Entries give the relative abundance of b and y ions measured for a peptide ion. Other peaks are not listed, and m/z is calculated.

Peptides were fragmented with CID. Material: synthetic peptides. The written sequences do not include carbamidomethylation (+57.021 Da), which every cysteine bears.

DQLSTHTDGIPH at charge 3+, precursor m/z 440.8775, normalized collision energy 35
mz 127.068 | intensity 1 | id y2++; mz 156.077 | intensity 36 | id y1; mz 212.121 | intensity 3 | id y4++; mz 244.093 | intensity 358 | id b2; mz 253.130 | intensity 53 | id y2; mz 269.635 | intensity 4 | id y5++
mz 320.158 | intensity 10 | id y6++; mz 357.177 | intensity 105 | id b3; mz 366.214 | intensity 8 | id y3; mz 388.688 | intensity 52 | id y7++; mz 392.185 | intensity 14 | id b7++; mz 423.235 | intensity 200 | id y4
mz 439.212 | intensity 1 | id y8++; mz 444.209 | intensity 1 | id b4; mz 449.699 | intensity 5 | id b8++; mz 478.209 | intensity 4 | id b9++; mz 482.728 | intensity 465 | id y9++; mz 534.751 | intensity 12 | id b10++
mz 538.262 | intensity 24 | id y5; mz 539.270 | intensity 1000 | id y10++; mz 545.257 | intensity 6 | id b5; mz 583.278 | intensity 15 | id b11++; mz 603.299 | intensity 5 | id y11++; mz 639.310 | intensity 21 | id y6
mz 682.315 | intensity 3 | id b6; mz 776.369 | intensity 2 | id y7; mz 783.363 | intensity 1 | id b7; mz 877.416 | intensity 1 | id y8; mz 955.412 | intensity 1 | id b9

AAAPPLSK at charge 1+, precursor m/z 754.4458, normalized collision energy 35
mz 214.119 | intensity 2 | id b3; mz 234.145 | intensity 6 | id y2; mz 311.171 | intensity 5 | id b4; mz 347.229 | intensity 10 | id y3; mz 408.224 | intensity 7 | id b5; mz 444.282 | intensity 69 | id y4
mz 521.308 | intensity 89 | id b6; mz 541.334 | intensity 1000 | id y5; mz 608.340 | intensity 162 | id b7; mz 612.372 | intensity 215 | id y6; mz 683.409 | intensity 15 | id y7

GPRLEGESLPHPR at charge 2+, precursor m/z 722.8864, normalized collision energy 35
mz 272.172 | intensity 241 | id y2; mz 311.183 | intensity 137 | id b3; mz 370.190 | intensity 6 | id b7++; mz 409.231 | intensity 54 | id y3; mz 418.225 | intensity 33 | id y7++; mz 424.267 | intensity 89 | id b4
mz 470.248 | intensity 32 | id b9++; mz 506.283 | intensity 495 | id y4; mz 518.775 | intensity 33 | id b10++; mz 553.309 | intensity 486 | id b5; mz 587.304 | intensity 211 | id b11++; mz 610.331 | intensity 127 | id b6
mz 619.367 | intensity 156 | id y5; mz 635.831 | intensity 127 | id b12++; mz 645.849 | intensity 256 | id y11++; mz 694.376 | intensity 252 | id y12++; mz 706.399 | intensity 1000 | id y6; mz 739.373 | intensity 538 | id b7
mz 826.405 | intensity 85 | id b8; mz 835.442 | intensity 69 | id y7; mz 892.464 | intensity 904 | id y8; mz 939.489 | intensity 365 | id b9; mz 1021.506 | intensity 233 | id y9; mz 1036.542 | intensity 46 | id b10
mz 1134.590 | intensity 374 | id y10; mz 1173.601 | intensity 553 | id b11; mz 1270.654 | intensity 83 | id b12; mz 1290.691 | intensity 12 | id y11; mz 1387.744 | intensity 2 | id y12

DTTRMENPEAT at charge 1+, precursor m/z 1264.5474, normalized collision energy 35
mz 417.198 | intensity 12 | id y4; mz 474.231 | intensity 45 | id b4; mz 531.241 | intensity 8 | id y5; mz 605.271 | intensity 30 | id b5; mz 660.284 | intensity 1 | id y6; mz 734.314 | intensity 250 | id b6
mz 791.324 | intensity 3 | id y7; mz 848.357 | intensity 195 | id b7; mz 945.409 | intensity 21 | id b8; mz 947.425 | intensity 27 | id y8; mz 1048.473 | intensity 92 | id y9; mz 1074.452 | intensity 500 | id b9
mz 1145.489 | intensity 228 | id b10; mz 1149.521 | intensity 1000 | id y10

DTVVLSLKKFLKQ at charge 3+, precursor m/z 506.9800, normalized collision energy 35
mz 147.076 | intensity 8 | id y1; mz 217.082 | intensity 117 | id b2; mz 268.166 | intensity 10 | id y4++; mz 275.171 | intensity 8 | id y2; mz 316.150 | intensity 46 | id b3; mz 332.213 | intensity 20 | id y5++
mz 388.255 | intensity 11 | id y3; mz 396.261 | intensity 14 | id y6++; mz 415.219 | intensity 34 | id b4; mz 452.803 | intensity 25 | id y7++; mz 492.808 | intensity 6 | id b9++; mz 496.319 | intensity 163 | id y8++
mz 528.303 | intensity 10 | id b5; mz 535.324 | intensity 45 | id y4; mz 552.861 | intensity 245 | id y9++; mz 566.342 | intensity 5 | id b10++; mz 602.395 | intensity 848 | id y10++; mz 615.335 | intensity 7 | id b6
mz 622.884 | intensity 5 | id b11++; mz 651.929 | intensity 1000 | id y11++; mz 663.419 | intensity 23 | id y5; mz 686.932 | intensity 100 | id b12++; mz 702.453 | intensity 24 | id y12++; mz 728.419 | intensity 3 | id b7
mz 791.514 | intensity 6 | id y6; mz 856.514 | intensity 1 | id b8; mz 904.598 | intensity 2 | id y7; mz 984.609 | intensity 4 | id b9; mz 991.630 | intensity 3 | id y8; mz 1104.714 | intensity 1 | id y9
mz 1131.677 | intensity 1 | id b10; mz 1244.761 | intensity 2 | id b11

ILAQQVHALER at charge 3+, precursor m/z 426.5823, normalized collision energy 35
mz 175.119 | intensity 17 | id y1; mz 209.126 | intensity 2 | id y3++; mz 227.175 | intensity 788 | id b2; mz 298.213 | intensity 62 | id b3; mz 304.162 | intensity 10 | id y2; mz 313.174 | intensity 38 | id y5++
mz 362.709 | intensity 66 | id y6++; mz 395.732 | intensity 24 | id b7++; mz 426.738 | intensity 2 | id y7++; mz 487.793 | intensity 2 | id b9++; mz 488.283 | intensity 51 | id y4; mz 490.767 | intensity 277 | id y8++
mz 526.286 | intensity 89 | id y9++; mz 552.314 | intensity 15 | id b10++; mz 554.330 | intensity 13 | id b5; mz 582.828 | intensity 1000 | id y10++; mz 625.342 | intensity 59 | id y5; mz 653.398 | intensity 5 | id b6
mz 724.410 | intensity 25 | id y6; mz 790.457 | intensity 1 | id b7; mz 852.469 | intensity 31 | id y7; mz 861.494 | intensity 1 | id b8; mz 974.578 | intensity 1 | id b9; mz 980.527 | intensity 1 | id y8

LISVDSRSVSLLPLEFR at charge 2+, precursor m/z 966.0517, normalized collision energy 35
mz 314.207 | intensity 11 | id b3; mz 322.187 | intensity 77 | id y2; mz 413.276 | intensity 9 | id b4; mz 451.230 | intensity 11 | id y3; mz 479.272 | intensity 13 | id b9++; mz 528.303 | intensity 13 | id b5
mz 537.321 | intensity 7 | id y9++; mz 564.314 | intensity 18 | id y4; mz 579.330 | intensity 17 | id b11++; mz 615.335 | intensity 24 | id b6; mz 658.888 | intensity 30 | id y11++; mz 661.367 | intensity 261 | id y5
mz 684.398 | intensity 17 | id b13++; mz 702.404 | intensity 1000 | id y12++; mz 759.917 | intensity 50 | id y13++; mz 771.436 | intensity 60 | id b7; mz 774.451 | intensity 102 | id y6; mz 805.462 | intensity 24 | id b15++
mz 809.452 | intensity 57 | id y14++; mz 852.968 | intensity 82 | id y15++; mz 858.468 | intensity 67 | id b8; mz 878.996 | intensity 23 | id b16++; mz 887.535 | intensity 68 | id y7; mz 909.510 | intensity 61 | id y16++
mz 957.536 | intensity 338 | id b9; mz 974.567 | intensity 68 | id y8; mz 1044.568 | intensity 34 | id b10; mz 1073.635 | intensity 79 | id y9; mz 1157.652 | intensity 72 | id b11; mz 1160.667 | intensity 144 | id y10
mz 1270.737 | intensity 255 | id b12; mz 1316.769 | intensity 11 | id y11; mz 1367.789 | intensity 9 | id b13; mz 1403.801 | intensity 21 | id y12; mz 1480.873 | intensity 28 | id b14; mz 1518.828 | intensity 14 | id y13
mz 1609.916 | intensity 162 | id b15; mz 1617.896 | intensity 1 | id y14; mz 1704.928 | intensity 3 | id y15; mz 1756.984 | intensity 71 | id b16